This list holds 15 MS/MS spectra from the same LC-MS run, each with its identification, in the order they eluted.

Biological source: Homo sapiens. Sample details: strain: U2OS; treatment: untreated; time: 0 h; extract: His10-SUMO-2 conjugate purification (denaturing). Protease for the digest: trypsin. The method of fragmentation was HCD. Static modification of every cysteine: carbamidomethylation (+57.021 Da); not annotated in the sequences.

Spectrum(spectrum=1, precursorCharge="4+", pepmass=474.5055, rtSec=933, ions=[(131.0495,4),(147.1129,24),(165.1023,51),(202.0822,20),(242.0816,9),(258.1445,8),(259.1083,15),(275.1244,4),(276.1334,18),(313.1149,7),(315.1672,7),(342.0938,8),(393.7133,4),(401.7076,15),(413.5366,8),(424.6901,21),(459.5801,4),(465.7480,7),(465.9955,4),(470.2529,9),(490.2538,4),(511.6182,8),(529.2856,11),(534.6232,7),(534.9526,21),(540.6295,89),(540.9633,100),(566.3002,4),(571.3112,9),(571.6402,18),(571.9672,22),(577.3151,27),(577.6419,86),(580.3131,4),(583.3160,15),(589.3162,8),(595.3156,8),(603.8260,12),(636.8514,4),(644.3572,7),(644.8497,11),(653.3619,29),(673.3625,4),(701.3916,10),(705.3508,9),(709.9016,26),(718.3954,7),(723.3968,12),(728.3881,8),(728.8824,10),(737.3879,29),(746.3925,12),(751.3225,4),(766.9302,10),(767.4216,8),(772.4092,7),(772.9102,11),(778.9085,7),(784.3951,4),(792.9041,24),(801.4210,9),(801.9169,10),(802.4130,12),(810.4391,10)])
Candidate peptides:
#1 FQSNLVVHRRSHTGEK (very strong, 99%)
Calculated mass: 1893.9922 Da
Order not shown by the fragments: V7-G14
Peak labels:
b14+++ isotope	540.9633
b14+++	540.6295
y11++	653.3619
y12++	709.9016
y1	147.1129
b2	276.1334
b2-NH3	259.1083
y15+++	583.3160
b14-NH3++ isotope	802.4130
y10++	603.8260
b13-H2O++	772.9102
y11-NH3++	644.8497
y13++	766.9302
b14++	810.4391
y12-NH3++	701.3916
b14-NH3++	801.9169
b14-H2O++	801.4210
precursor-NH3++++	470.2529
y10-NH3++	595.3156
y2-H2O	258.1445
y13+++	511.6182
y3-H2O	315.1672
y11-H2O++	644.3572

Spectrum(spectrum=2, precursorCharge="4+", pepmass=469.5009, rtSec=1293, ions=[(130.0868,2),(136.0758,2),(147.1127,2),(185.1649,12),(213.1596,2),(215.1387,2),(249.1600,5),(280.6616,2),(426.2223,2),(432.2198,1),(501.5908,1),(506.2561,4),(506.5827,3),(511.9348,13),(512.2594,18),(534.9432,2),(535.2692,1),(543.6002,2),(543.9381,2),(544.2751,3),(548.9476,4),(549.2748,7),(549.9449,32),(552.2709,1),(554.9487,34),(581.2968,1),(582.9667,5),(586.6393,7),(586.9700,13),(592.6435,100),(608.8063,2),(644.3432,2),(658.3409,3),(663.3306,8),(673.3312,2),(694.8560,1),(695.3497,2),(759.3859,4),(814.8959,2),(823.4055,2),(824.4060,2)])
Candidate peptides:
#1 VLEERQRFQEERQK (strong, 90%)
Calculated mass: 1873.9759 Da
Order not shown by the fragments: E4-E10, E11-Q13
Peak labels:
y13+++	592.6435
y12+++	554.9487
y11+++	511.9348
a2	185.1649
b10++	658.3409
y4++	280.6616
b2	213.1596
y1-NH3	130.0868
y1	147.1127
y12-NH3++	823.4055

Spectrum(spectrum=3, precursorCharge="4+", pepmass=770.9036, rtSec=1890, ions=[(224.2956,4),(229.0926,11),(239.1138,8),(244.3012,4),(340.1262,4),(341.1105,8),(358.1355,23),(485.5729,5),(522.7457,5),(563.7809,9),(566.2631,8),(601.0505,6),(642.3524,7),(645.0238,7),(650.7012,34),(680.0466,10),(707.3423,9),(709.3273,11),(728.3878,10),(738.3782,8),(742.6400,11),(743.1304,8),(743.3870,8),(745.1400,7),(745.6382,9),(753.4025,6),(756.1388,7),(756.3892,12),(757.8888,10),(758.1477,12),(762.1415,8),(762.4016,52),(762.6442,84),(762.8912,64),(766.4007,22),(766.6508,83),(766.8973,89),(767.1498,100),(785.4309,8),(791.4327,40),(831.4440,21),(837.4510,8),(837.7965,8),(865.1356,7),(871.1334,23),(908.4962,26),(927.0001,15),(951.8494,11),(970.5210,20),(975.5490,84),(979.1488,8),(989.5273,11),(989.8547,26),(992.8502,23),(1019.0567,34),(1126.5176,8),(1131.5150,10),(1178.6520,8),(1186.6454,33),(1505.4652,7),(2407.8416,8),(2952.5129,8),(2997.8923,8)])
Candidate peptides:
#1 NGGELTHPTHSPGQSSPRPVISQRVVTNK (strong, 90%)
Calculated mass: 3079.5911 Da
Order not shown by the fragments: L5-H7, P8-H10, P12-K29
Peak labels:
precursor-NH3++++ 2nd isotope	767.1498
precursor-NH3++++ isotope	766.8973
y18++	975.5490
precursor-NH3++++	766.6508
y22+++	791.4327
y19++	1019.0567
y18+++	650.7012
y22++	1186.6454
y28+++ isotope	989.8547
y25+++	908.4962
b4	358.1355
precursor-H2O++++	766.4007
y27+++	970.5210
b7	709.3273
b3	229.0926
y28+++	989.5273
b11	1131.5150
b11++	566.2631
b4-NH3	341.1105
b10++	522.7457
b4-H2O	340.1262

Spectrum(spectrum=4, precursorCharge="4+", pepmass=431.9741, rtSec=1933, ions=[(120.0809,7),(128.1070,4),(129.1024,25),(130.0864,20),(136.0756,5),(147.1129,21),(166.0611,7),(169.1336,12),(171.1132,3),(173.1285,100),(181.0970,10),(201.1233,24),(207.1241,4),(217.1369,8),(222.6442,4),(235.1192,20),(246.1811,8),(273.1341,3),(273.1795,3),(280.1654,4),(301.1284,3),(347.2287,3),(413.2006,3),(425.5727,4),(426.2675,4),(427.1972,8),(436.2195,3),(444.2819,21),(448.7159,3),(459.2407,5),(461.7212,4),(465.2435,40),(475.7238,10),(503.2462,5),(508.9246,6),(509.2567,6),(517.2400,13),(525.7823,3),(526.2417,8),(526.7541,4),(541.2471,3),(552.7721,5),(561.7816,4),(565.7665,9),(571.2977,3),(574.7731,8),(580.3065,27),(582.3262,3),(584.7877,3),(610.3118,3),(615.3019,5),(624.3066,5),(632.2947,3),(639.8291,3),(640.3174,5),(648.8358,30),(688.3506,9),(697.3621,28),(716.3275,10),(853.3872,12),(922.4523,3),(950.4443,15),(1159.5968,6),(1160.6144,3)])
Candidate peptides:
#1 SLMPHYQRMHPTVK (very strong, 99%)
Calculated mass: 1723.8651 Da
Order not shown by the fragments: S1-L2, Y6-H10
Peak labels:
a2	173.1285
y11+++	465.2435
y10++	648.8358
y11++	697.3621
y9++	580.3065
y1-H2O	129.1024
b2	201.1233
y1	147.1129
y4	444.2819
y1-NH3	130.0864
int(PH)	235.1192
y11-H2O++	688.3506
y2	246.1811
int(PHYQ)	526.2417
y12+++ isotope	509.2567
y12+++	508.9246
y9	1159.5968
y10-NH3++	640.3174
imm Y	136.0756
y4++	222.6442
int(PH-CO)	207.1241
y4-H2O	426.2675
y3	347.2287
y10-H2O++	639.8291
int(HY)	301.1284
b10-H2O++	632.2947
int(HY-CO)	273.1341
y9-H2O++	571.2977

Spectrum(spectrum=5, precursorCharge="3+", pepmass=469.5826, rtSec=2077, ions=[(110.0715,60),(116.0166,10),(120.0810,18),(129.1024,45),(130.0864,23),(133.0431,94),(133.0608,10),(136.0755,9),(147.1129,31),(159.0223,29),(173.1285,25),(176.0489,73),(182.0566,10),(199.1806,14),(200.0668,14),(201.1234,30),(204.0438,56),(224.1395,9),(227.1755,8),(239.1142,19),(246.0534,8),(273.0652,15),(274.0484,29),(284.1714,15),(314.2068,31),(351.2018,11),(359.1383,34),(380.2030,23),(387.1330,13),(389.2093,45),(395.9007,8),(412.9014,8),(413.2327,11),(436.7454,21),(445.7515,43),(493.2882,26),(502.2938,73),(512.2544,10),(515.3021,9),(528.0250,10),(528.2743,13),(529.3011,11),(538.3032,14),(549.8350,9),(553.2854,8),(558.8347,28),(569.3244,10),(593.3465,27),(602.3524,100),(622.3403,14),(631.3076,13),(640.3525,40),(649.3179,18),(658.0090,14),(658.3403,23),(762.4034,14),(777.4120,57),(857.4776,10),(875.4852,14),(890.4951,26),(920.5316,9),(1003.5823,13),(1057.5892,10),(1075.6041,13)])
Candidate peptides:
#1 (+43.01)-CSLLLHAREHK (very strong, 99%)
Calculated mass: 1405.7249 Da
Order not shown by the fragments: A7-E9
Peak labels:
y10++	602.3524
imm C(cam)	133.0431
y8++	502.2938
a1	176.0489
imm H	110.0715
y6	777.4120
b1	204.0438
y6++	389.2093
y1-H2O	129.1024
y7++	445.7515
y5	640.3525
int(SLL)	314.2068
y1	147.1129
int(SL)	201.1234
y9++	558.8347
y10-H2O++	593.3465
y7	890.4951
y8-H2O++	493.2882
int(SL-CO)	173.1285
y6-H2O++	380.2030
y1-NH3	130.0864
y7-H2O++	436.7454
b2-H2O	273.0652
y2	284.1714
int(LL-CO)	199.1806
y5-H2O	622.3403
y8	1003.5823
y9-H2O++	549.8350
int(LL)	227.1755
b9-H2O++	553.2854

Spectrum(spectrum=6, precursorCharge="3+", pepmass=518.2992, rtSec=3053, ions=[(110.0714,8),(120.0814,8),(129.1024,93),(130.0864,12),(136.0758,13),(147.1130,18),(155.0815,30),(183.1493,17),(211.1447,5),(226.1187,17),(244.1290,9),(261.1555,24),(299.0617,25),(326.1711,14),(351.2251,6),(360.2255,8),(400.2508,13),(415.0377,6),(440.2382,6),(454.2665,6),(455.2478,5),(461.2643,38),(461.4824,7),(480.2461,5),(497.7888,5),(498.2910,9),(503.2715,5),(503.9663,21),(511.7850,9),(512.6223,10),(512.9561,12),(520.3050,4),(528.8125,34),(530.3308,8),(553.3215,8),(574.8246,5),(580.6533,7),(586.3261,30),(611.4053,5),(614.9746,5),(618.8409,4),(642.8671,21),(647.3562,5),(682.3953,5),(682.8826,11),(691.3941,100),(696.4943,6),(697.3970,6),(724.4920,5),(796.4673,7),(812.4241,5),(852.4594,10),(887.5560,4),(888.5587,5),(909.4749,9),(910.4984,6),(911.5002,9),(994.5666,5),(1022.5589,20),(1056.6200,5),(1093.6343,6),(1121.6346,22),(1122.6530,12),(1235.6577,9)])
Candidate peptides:
#1 (+43.01)-KPIDQRLEGIVNK (very strong, 99%)
Calculated mass: 1551.8733 Da
Order not shown by the fragments: Q5-E8, G9-I10
Peak labels:
y12++	691.3941
y1-H2O	129.1024
y12+++	461.2643
y9++	528.8125
y10++	586.3261
y2	261.1555
y11++	642.8671
y1	147.1130
int(PID)	326.1711
y1-NH3	130.0864
precursor-NH3+++ isotope	512.9561
y12-NH3++	682.8826
precursor-NH3+++	512.6223
y2-NH3	244.1290
y3	360.2255
y5	530.3308
b4-NH3	480.2461
y12-H2O++	682.3953
y9	1056.6200

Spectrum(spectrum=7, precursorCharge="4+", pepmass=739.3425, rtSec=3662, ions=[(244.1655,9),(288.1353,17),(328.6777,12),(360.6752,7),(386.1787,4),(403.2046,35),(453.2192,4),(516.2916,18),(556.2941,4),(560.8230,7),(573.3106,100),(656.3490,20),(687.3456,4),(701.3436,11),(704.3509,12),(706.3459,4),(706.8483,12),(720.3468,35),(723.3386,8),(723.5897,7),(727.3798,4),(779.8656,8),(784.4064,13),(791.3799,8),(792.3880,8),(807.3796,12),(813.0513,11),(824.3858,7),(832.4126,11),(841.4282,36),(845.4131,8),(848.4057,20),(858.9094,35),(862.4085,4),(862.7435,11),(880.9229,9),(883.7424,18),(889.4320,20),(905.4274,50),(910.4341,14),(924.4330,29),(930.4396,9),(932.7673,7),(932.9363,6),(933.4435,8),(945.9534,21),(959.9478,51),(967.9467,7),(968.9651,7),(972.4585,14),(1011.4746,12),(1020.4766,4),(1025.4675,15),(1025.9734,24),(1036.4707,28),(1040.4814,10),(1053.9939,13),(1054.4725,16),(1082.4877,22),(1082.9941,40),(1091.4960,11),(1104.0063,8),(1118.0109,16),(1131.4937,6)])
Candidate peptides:
#1 GTFPDAREQEIRMGQMAMGGAM(+15.99)GINNR (very strong, 99%)
Calculated mass: 2953.3415 Da
Order not shown by the fragments: G1-T2, A6-E10, I11-Q15, I24-R27
Peak labels:
y5	573.3106
b17++	959.9478
y9	905.4274
b20++ isotope	1082.9941
y9-CH4SO	841.4282
b4	403.2046
y6	720.3468
b15++	858.9094
b16++	924.4330
y10	1036.4707
b18++ isotope	1025.9734
b20++	1082.4877
y8	848.4057
y6-CH4SO	656.3490
y4	516.2916
y24+++	883.7424
b3-H2O	288.1353
b21++	1118.0109
b18++	1025.4675
b19++	1053.9939
y8-CH4SO	784.4064
y6-CH4SO++	328.6777
y22+++	813.0513
y7 isotope	792.3880
y7	791.3799
y18-H2O++	967.9467
y25+++	932.7673
y6++	360.6752
b10	1131.4937
y3-NH3	386.1787
y5-NH3	556.2941
y9++	453.2192

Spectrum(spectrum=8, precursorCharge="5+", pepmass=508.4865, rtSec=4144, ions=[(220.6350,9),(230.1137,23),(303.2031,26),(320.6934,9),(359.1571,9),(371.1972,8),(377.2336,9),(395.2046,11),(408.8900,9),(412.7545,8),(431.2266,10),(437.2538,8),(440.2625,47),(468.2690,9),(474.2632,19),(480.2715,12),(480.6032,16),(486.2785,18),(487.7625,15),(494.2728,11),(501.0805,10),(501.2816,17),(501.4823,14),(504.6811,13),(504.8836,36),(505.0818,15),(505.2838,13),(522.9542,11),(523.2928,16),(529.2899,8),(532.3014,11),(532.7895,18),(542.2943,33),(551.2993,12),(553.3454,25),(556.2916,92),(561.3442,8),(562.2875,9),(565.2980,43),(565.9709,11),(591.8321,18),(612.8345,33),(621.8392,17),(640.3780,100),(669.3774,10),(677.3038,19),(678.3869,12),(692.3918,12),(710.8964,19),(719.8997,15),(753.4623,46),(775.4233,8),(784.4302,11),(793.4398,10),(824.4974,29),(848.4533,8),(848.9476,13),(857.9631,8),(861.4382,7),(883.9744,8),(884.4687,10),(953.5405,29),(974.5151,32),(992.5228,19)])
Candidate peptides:
#1 EAAHSNRILHLLTQEALSIHGVK picked at isotope +1 (strong, 90%)
Calculated mass: 2536.3874 Da
Order not shown by the fragments: E1-L9, G21-K23
Peak labels:
y6	640.3780
b10-H2O++	556.2916
y4	440.2625
y7	753.4623
b10++	565.2980
precursor-NH3^5	504.8836
b11-H2O++	612.8345
b9-H2O	974.5151
y9	953.5405
y8	824.4974
y3	303.2031
y5	553.3454
int(TQ)	230.1137
b9	992.5228
y10-NH3++	532.7895
y11++	591.8321
b13+++	486.2785
b11++	621.8392
precursor-NH3^5 isotope	505.0818
b9-H2O++	487.7625
b13-H2O++	719.8997
b15-NH3++	848.9476
precursor-H2O^5	504.6811
precursor-NH3^5 2nd isotope	505.2838
b12++	678.3869
y10-H2O++	532.3014
int(SIHG)	395.2046
b14-NH3++	784.4302
b12-H2O++	669.3774
b16-NH3++	884.4687
y4++	220.6350
y9-H2O++	468.2690
y6++	320.6934
y7++	377.2336
int(TQE)	359.1571
y8++	412.7545
b15-H2O++	848.4533
b16-H2O++	883.9744
b8-H2O	861.4382

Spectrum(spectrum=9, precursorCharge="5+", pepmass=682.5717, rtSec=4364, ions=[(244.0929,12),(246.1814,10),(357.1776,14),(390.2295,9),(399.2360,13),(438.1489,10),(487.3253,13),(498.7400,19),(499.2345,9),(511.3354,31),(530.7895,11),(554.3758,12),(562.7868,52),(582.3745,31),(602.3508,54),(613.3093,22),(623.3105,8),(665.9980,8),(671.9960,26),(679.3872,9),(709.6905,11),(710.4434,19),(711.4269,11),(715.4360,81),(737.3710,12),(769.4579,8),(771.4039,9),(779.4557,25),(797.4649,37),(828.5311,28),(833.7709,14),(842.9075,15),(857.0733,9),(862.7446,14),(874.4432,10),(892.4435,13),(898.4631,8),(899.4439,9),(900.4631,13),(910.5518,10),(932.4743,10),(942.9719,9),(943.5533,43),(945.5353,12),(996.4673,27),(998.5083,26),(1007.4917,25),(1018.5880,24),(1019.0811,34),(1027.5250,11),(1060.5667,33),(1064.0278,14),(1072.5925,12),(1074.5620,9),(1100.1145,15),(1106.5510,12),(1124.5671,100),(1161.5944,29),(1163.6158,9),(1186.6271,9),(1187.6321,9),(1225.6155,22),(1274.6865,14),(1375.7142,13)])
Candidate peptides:
#1 LRLQAQSLSTVGPRLASEYLTPEEM(+15.99)VTFKK (strong, 90%)
Calculated mass: 3407.8123 Da
Order not shown by the fragments: L1-Q4, S9-V11, G12-L20, E24-K30
Peak labels:
y9	1124.5671
y9++	562.7868
b7	797.4649
y9-CH4SO	1060.5667
b5	582.3745
b4	511.3354
b7-H2O	779.4557
y10++	613.3093
y10	1225.6155
b6	710.4434
y22+++	833.7709
y24+++	900.4631
b7++	399.2360
a5	554.3758
b18-H2O++	945.5353
y19++	1106.5510
y9-CH4SO++	530.7895
y8	1027.5250
b8	910.5518
b7-H2O++	390.2295
y16-NH3++	942.9719
y7	898.4631

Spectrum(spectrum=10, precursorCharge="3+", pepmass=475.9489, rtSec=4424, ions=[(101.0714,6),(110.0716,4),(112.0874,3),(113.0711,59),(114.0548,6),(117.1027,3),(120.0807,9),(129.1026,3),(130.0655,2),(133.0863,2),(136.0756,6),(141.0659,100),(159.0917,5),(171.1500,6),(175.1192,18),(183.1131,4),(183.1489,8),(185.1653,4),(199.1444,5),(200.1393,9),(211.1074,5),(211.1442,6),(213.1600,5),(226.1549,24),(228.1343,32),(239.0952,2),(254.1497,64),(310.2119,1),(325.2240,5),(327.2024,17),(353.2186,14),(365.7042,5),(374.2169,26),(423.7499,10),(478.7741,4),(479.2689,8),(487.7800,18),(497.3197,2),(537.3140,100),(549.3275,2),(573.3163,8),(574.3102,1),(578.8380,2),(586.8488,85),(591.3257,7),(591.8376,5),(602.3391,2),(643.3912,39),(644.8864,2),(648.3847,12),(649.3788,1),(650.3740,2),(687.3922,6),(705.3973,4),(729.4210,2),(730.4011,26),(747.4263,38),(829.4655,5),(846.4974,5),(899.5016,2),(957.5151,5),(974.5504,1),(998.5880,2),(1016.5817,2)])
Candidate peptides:
#1 (+43.01)-PLVVQVPTFARR (very strong, 99%)
Calculated mass: 1424.8252 Da
Order not shown by the fragments: F9-R11
Peak labels:
b1	141.0659
y9++	537.3140
y10++	586.8488
b2	254.1497
a1	113.0711
y11++	643.3912
y6	747.4263
int(VQ)	228.1343
y6-NH3	730.4011
y6++	374.2169
a2	226.1549
y1	175.1192
y8++	487.7800
int(VVQ)	327.2024
b3	353.2186
y7++	423.7499
int(VQ-CO)	200.1393
imm F	120.0807
int(PTFAR)	573.3163
y8-NH3++	479.2689
int(VV-CO)	171.1500
imm Q	101.0714
y7-NH3	829.4655
int(VV)	199.1444
y7	846.4974
a3	325.2240
y6-NH3++	365.7042
int(LV)	213.1600
int(LV-CO)	185.1653
y8-H2O++	478.7741
imm R-NH3	112.0874
y6-H2O	729.4210
y4	549.3275
y5	650.3740
y8	974.5504

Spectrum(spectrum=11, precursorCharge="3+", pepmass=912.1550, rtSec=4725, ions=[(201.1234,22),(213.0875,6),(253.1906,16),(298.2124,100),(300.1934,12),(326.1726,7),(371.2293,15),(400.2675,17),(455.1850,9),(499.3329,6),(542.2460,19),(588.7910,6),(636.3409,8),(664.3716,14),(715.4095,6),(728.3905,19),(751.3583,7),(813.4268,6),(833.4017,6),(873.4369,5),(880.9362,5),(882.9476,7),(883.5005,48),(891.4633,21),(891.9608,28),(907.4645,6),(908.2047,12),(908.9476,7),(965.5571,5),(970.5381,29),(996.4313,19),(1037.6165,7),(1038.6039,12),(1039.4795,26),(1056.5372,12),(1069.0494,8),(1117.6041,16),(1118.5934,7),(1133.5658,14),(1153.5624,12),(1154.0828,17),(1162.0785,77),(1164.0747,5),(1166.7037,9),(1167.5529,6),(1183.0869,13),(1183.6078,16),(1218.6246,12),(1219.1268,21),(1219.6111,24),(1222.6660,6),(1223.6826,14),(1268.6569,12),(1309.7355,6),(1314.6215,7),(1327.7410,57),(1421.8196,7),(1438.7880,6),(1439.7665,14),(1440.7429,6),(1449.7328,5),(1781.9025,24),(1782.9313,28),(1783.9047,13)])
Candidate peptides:
#1 AILLPDLSEPNNEPLFSPASEVPRK picked at isotope +1 (strong, 90%)
Calculated mass: 2732.4385 Da
Order not shown by the fragments: A1-L3, P5-E9, P10-E13, P14-L15, P18-A19, S20-E21, P23-K25
Peak labels:
b3	298.2124
y21++	1162.0785
y12	1327.7410
y8	883.5005
y9	970.5381
y16++ isotope	891.9608
y22++ isotope	1219.1268
y16++	891.4633
int(PDLSE)	542.2460
y3	400.2675
y10	1117.6041
y12++	664.3716
y13-NH3	1439.7665
y22++	1218.6246
y21-NH3++	1153.5624
y16-NH3++	882.9476
int(LPD)	326.1726
y4	499.3329
int(PD)	213.0875
y12-H2O	1309.7355
y6	715.4095
Probable co-eluting peptide: SIVAVEPRSLIQGAFQGCSVSGMTLK, charge 3, m/z 912.48; its peaks: b2 201.1234, b3 300.1934, b4 371.2293, y6 636.3409, y11 1167.5529, y12 1314.6215, b14 1421.8196

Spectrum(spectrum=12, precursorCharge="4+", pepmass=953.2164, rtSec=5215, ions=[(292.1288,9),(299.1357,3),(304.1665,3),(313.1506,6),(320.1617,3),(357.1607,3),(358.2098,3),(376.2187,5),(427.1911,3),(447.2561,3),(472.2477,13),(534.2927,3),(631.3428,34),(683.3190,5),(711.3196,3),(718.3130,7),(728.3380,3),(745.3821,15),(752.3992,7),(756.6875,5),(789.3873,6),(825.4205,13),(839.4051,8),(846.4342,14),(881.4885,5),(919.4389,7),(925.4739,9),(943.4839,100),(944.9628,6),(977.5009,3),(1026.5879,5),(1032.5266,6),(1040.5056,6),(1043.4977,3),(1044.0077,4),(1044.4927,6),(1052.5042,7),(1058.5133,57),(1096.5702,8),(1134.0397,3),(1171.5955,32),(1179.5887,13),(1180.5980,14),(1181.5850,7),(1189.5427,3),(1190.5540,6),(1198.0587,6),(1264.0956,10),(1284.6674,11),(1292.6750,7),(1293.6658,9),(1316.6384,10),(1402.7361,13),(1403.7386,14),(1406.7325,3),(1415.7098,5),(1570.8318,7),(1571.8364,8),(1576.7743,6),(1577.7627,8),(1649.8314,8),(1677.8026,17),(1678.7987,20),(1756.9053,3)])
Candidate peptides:
#1 FGVFNYSPFRTPYTPNSQYQMLLDPTNPSAGTAK (very strong, 99%)
Calculated mass: 3808.8195 Da
Order not shown by the fragments: F1-V3, F4-Y6, S7-T11, P12-Y13, P15-N16, S17-Q18, G31-K34
Peak labels:
y10	943.4839
y11	1058.5133
y7	631.3428
y12	1171.5955
b14 isotope	1678.7987
b14	1677.8026
y8	745.3821
y9	846.4342
y10++	472.2477
y13	1284.6674
b11	1316.6384
int(QY)	292.1288
y10-H2O	925.4739
b14++	839.4051
b18++	1052.5042
int(PNSQYQ)	718.3130
int(TPN)	313.1506
b20++	1198.0587
b16++	944.9628
b13	1576.7743
y22-NH3++	1190.5540
y11-H2O	1040.5056
y14	1415.7098
y4	376.2187
b18-H2O++ isotope	1044.0077
int(PNSQ)	427.1911
b3	304.1665
y5	447.2561
b19++	1134.0397
int(PNS)	299.1357
y4-H2O	358.2098
b18-H2O++	1043.4977
b20-NH3++	1189.5427
y6	534.2927
b6-NH3	711.3196
b6	728.3380

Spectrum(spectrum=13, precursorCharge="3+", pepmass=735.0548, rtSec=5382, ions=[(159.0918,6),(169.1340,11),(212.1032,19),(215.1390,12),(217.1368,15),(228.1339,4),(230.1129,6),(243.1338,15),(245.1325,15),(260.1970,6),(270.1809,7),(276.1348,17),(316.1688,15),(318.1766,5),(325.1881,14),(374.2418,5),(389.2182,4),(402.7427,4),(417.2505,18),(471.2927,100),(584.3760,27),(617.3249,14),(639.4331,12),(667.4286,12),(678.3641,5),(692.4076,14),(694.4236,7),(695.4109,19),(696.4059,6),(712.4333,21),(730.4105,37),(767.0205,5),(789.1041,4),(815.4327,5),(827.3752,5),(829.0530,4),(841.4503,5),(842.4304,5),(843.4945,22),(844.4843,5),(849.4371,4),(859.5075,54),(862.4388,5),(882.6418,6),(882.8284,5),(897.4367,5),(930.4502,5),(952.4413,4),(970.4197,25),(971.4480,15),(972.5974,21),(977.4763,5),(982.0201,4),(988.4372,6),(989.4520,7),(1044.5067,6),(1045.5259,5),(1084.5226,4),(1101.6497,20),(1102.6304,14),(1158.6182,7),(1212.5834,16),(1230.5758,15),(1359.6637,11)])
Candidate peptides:
#1 IMALGNEDGSIEIFQIPNLK picked at isotope +1 (strong, 90%)
Calculated mass: 2201.1402 Da
Order not shown by the fragments: I1-M2, L4-S10, L19-K20
Peak labels:
y4	471.2927
y7	859.5075
y5	584.3760
b10-H2O	970.4197
y6	712.4333
y8	972.5974
y9	1101.6497
y6-NH3	695.4109
int(PN)	212.1032
int(FQ)	276.1348
b12	1230.5758
int(IE)	243.1338
a2	217.1368
b2	245.1325
b3	316.1688
int(IPN)	325.1881
int(IE-CO)	215.1390
y2	260.1970
b10	988.4372
y3	374.2418
b8-NH3	827.3752
int(NL)	228.1339
int(IFQ)	389.2182

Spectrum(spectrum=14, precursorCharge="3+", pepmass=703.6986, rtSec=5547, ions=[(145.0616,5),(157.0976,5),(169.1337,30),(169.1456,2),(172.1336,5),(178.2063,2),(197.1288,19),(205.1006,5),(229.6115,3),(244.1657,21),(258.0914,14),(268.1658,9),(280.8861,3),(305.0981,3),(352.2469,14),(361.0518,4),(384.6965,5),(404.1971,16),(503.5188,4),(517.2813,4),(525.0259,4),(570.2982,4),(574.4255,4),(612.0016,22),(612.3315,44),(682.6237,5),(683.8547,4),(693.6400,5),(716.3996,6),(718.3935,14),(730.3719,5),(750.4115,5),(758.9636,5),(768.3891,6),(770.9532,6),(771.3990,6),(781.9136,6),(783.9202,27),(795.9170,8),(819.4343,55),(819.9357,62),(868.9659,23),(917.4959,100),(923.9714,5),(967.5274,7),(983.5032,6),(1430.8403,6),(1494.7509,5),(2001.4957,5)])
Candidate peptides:
#1 (+43.01)-TMPVAMALLRDVHNLCPK (very strong, 99%)
Calculated mass: 2108.0693 Da
Order not shown by the fragments: A7-V12, H13-N14, P17-K18
Peak labels:
y16++	917.4959
y14++ isotope	819.9357
y14++	819.4343
y16+++ isotope	612.3315
int(PV-CO)	169.1337
y13++	783.9202
y15++	868.9659
y16+++	612.0016
y2	244.1657
int(PV)	197.1288
y3	404.1971
y12++	718.3935
b2-H2O	258.0914
int(PVA)	268.1658
y6	768.3891
y6++	384.6965
b1	145.0616
y4	517.2813

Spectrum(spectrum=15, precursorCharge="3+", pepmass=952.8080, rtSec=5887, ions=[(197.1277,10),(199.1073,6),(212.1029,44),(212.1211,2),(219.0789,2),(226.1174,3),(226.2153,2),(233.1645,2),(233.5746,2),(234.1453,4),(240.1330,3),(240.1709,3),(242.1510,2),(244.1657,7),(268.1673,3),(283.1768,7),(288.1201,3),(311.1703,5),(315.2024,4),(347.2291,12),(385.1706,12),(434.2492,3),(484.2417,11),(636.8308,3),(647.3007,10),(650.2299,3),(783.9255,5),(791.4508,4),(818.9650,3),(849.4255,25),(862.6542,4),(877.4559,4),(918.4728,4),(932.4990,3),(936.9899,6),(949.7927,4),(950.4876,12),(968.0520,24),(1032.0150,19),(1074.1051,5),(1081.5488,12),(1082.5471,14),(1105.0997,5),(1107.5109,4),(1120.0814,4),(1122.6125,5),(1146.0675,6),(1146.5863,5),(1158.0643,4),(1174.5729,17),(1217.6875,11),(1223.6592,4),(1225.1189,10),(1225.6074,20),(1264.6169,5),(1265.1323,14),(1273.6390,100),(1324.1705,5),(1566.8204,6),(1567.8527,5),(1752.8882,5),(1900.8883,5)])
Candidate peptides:
#1 (+43.01)-APVPTGEVYFADSFDRGTLSGWILSK (strong, 90%)
Calculated mass: 2855.4130 Da
Order not shown by the fragments: A1-P2, A11-D12, S13-D15, R16-I23, S25-K26
Peak labels:
y23++	1273.6390
b2	212.1029
y23+++	849.4255
y18++	1032.0150
y21++	1174.5729
y23-NH3++	1265.1323
y3	347.2291
int(PTGE)	385.1706
y17++	950.4876
y19++	1081.5488
y11	1217.6875
int(PTGEV)	484.2417
y22++	1225.1189
int(PTGEVY)	647.3007
int(PV)	197.1277
a3	283.1768
int(PT)	199.1073
y20++	1146.0675
y14	1566.8204
b3	311.1703
y23-H2O++	1264.6169
y14++	783.9255
y16	1752.8882
y2	234.1453
int(TGE)	288.1201